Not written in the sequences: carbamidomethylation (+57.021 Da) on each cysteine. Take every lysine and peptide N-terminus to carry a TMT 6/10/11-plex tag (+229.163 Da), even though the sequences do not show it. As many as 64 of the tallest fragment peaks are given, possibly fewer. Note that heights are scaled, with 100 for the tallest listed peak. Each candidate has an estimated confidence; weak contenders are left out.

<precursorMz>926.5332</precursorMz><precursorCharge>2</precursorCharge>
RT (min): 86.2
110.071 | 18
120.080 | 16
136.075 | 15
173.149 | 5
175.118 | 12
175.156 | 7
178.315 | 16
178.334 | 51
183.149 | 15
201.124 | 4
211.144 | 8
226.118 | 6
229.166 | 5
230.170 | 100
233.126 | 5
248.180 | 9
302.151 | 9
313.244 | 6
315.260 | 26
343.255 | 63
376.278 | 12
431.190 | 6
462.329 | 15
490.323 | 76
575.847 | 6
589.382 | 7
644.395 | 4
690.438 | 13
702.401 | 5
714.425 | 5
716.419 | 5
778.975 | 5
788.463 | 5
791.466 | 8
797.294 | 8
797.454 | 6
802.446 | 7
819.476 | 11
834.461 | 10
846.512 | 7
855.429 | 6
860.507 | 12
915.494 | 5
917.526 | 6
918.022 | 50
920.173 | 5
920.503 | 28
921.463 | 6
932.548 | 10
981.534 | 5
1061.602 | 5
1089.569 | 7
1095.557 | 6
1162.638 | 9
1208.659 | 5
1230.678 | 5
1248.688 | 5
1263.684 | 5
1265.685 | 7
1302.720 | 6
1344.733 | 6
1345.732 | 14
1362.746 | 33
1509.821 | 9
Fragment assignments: {"589.382": "y_3 +VKN", "690.438": "y_4 +T", "819.476": "y_5 +E", "932.548": "y_6 +I", "1061.602": "y_7 +E", "1208.659": "y_8 +F", "1265.685": "y_9 +G", "1509.821": "y_11 +FP", "343.255": "b_1 +L", "490.323": "b_2 +F", "644.395": "b_4 +PG", "791.466": "b_5 +F", "920.503": "b_6 +E", "1162.638": "b_8 +IE", "1263.684": "b_9 +T", "1362.746": "b_10 +V", "860.507": "b_11^2 +K", "802.446": "y_5-NH3", "1248.688": "y_9-NH3", "1345.732": "y_10-NH3", "1344.733": "b_10-H2O", "315.260": "a_1", "462.329": "a_2", "917.526": "prec-H2O^2", "918.022": "prec-NH3^2", "201.124": "int TV", "302.151": "int FPG", "431.190": "int PGFE", "120.080": "imm F", "230.170": "intact tag"}
Suggested sequence: LFPGFEIETVKN
Confidence: near certain, 99%
Lower-ranked matches: none found
Calculated monoisotopic mass: 1851.0548 Da; Precursor error: -1.6 ppm; Matched intensity: 65%; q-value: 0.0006; Source protein: Asparagine synthetase [glutamine-hydrolyzing] (ASNS, P08243); Taxon: Homo sapiens; Precursor neutral mass: 1851.052 Da; Peptide ends: one end was not made by the enzyme; Order taken from the database: none

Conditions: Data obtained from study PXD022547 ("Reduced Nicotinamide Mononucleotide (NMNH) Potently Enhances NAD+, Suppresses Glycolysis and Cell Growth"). Organism: Homo sapiens. Sample conditions: material: cultured cells. enzyme=trypsin. MS2 spectra: HCD, acquired on Orbitrap Fusion Lumos.